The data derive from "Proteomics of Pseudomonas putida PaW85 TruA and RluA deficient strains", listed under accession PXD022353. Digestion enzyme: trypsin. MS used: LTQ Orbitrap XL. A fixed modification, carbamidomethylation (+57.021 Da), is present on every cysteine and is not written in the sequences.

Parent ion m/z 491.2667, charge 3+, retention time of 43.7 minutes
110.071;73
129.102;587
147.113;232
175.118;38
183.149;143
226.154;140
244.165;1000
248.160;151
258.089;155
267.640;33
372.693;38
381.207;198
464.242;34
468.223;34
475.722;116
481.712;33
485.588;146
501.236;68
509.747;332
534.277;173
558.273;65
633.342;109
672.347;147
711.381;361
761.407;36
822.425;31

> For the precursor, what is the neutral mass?
A neutral mass of 1470.778 Da follows from (m/z − 1.00728) × 3.

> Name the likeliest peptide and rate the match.
1. KGGPGHVQPCPIPK (99%)

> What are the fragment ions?
147.11 y1+ +K | 244.17 y2+ +P | 711.38 y6+ | 672.35 y13++ | 534.28 b6+ | 267.64 b6++ | 633.34 b7+ +V | 761.41 b8+ +Q | 381.21 b8++ | 509.75 b10++ +PC | 558.27 b11++ +P | 129.10 y1-H2O+ | 226.15 y2-H2O+ | 822.43 y7-NH3+ | 372.69 b8-NH3++ | 501.24 b10-NH3++ | 485.59 precursor-NH3+++ | 258.09 internal-PC | 110.07 immonium H

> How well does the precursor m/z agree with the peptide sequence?
Theoretical m/z 491.2661; mass error +1.2 ppm.

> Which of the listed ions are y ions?
y1, y2, y6 and y13.

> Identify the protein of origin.
Glycerophosphoryl diester phosphodiesterase (ugpQ, Q88KY7), residues 78 to 91.

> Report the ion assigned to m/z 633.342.
m/z 633.342: b7+, the first 7 residues (KGGPGHV), charge 1+.